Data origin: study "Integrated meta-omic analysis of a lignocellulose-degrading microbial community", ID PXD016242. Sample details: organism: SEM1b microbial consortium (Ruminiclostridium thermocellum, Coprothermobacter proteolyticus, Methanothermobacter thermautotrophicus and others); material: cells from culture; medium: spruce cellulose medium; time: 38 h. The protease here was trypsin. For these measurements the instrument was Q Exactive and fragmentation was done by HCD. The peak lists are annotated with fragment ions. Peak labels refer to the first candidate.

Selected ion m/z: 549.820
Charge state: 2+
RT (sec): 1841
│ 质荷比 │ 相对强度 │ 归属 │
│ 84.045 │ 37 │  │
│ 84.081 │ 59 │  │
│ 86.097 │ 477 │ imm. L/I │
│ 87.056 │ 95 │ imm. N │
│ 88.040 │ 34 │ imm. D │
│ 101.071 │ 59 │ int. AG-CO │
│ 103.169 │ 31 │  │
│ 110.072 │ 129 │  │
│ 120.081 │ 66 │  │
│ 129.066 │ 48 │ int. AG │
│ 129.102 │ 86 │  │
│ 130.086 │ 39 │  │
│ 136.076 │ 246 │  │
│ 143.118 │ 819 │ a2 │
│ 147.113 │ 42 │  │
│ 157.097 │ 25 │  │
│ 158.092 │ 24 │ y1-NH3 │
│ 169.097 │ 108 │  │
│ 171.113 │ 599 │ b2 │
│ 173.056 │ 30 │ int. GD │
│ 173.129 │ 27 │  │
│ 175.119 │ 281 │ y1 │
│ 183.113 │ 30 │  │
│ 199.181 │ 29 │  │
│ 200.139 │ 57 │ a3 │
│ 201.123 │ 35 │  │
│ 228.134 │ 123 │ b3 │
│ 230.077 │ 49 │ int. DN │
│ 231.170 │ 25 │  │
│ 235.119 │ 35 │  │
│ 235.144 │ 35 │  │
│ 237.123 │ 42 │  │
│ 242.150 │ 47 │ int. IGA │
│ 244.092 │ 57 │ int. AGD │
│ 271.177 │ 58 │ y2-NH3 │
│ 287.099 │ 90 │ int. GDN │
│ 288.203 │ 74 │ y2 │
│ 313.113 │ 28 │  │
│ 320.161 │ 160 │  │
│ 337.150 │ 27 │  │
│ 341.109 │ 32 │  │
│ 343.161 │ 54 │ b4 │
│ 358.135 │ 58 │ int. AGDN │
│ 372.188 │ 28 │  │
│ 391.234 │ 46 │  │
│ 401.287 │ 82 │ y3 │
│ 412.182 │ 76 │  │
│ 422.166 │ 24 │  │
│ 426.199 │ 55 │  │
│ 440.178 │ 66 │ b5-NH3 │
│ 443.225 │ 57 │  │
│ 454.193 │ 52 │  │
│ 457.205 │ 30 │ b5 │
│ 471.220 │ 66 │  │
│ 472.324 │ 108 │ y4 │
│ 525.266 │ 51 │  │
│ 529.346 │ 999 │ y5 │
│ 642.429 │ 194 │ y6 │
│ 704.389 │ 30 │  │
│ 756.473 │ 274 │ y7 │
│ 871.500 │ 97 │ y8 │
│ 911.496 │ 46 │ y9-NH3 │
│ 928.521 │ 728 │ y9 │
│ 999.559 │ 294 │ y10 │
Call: VAGDNIGALLR
Confidence: secure, 99%
Also possible: n/a
Monoisotopic mass: 1097.6193 Da
Matched intensity: 77%
Bonds covered: 10 of 10
Organism: Acetivibrio thermocellus
Neutral mass: 1097.625 Da
Cleavage: one end was not made by the enzyme